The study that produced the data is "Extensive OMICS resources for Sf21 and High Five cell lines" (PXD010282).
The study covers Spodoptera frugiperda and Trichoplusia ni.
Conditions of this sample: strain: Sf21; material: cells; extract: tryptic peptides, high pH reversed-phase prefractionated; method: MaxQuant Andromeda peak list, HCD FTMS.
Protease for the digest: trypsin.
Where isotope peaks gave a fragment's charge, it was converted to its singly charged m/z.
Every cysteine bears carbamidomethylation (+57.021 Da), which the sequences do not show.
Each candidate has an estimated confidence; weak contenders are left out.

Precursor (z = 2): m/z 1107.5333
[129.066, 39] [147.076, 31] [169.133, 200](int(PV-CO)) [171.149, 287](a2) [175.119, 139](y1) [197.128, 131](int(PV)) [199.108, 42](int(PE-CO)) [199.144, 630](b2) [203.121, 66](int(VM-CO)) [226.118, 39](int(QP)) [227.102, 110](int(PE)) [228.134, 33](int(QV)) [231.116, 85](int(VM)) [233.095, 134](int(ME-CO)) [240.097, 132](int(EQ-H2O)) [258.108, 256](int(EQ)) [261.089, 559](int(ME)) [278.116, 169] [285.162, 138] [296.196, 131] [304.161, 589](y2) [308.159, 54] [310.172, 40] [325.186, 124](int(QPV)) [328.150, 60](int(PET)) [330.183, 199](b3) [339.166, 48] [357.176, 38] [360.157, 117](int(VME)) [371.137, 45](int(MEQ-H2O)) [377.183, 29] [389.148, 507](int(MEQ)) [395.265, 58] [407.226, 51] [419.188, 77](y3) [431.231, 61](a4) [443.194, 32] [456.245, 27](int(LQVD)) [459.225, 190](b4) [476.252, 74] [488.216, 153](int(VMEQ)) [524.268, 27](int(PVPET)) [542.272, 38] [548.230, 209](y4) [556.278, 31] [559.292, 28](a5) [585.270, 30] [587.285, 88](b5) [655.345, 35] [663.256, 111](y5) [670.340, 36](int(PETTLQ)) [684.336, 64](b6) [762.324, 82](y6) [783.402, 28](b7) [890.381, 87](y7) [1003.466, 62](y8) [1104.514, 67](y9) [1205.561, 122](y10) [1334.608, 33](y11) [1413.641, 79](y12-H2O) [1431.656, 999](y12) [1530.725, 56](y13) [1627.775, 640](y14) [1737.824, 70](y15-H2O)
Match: VVMEQPVPETTLQVDEDER (0.99)
Mods: none | Molecular formula: C93H152N24O36S | Calculated monoisotopic mass: 2213.0522 Da | Error: -0.1 ppm | Explained intensity: 88%